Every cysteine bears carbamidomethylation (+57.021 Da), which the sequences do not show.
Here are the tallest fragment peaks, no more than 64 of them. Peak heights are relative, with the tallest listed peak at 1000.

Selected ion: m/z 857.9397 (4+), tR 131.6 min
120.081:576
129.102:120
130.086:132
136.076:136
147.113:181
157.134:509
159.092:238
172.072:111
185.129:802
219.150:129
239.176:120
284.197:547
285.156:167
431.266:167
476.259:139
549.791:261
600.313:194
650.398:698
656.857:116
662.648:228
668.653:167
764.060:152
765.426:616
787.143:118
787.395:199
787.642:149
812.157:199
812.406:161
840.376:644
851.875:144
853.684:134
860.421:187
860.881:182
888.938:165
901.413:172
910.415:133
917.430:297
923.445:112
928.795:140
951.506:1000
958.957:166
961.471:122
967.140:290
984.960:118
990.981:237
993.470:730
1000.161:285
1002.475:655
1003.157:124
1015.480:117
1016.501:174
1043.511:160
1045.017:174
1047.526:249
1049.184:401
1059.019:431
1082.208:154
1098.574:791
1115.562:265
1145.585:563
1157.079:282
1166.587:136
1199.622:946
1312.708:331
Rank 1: ALVFVDNHDNQRGHGAGGASILTFWDARLYK
Conf.: 0.99
Modified residues: none
Precursor error: +3.6 ppm
Cleavages seen: 15 of 30
Measured neutral mass: 3427.730 Da
Residues the ladder does not order: A1-L2, N7-G18, A27-Y30
Ion assignments: F immonium = 120.081; y1-18 = 129.102; y1-17 = 130.086; Y immonium = 136.076; y1 = 147.113; a2 = 157.134; W immonium = 159.092; b2 = 185.129; b3 = 284.197; b4 = 431.266; y7^2 = 476.259; y8^2 = 549.791; y9^2 = 600.313; y5 = 650.398; y10^2 = 656.857; b20^3 = 668.653; y6 = 765.426; y28^4 = 787.143; y28^4 iso1 = 787.395; y28^4 iso2 = 787.642; p-17^4 = 853.684; b18^2 = 923.445; y25^3 = 928.795; y7 = 951.506; b19^2 = 958.957; y26^3 = 967.140; y27^3 = 1000.161; b20^2 = 1002.475; y28^3 = 1049.184; b21^2 = 1059.019; y29^3 = 1082.208; y8 = 1098.574; b22^2 = 1115.562; b23-18^2 = 1157.079; y9 = 1199.622; y10 = 1312.708

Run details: Taxonomy: Homo sapiens. Sample conditions: material: stimulated saliva; extract: LysC and trypsin digest; method: nano-LC C18 reversed phase, Q Exactive HF, top12 DDA HCD. Proteins were digested with trypsin. The method of fragmentation was HCD.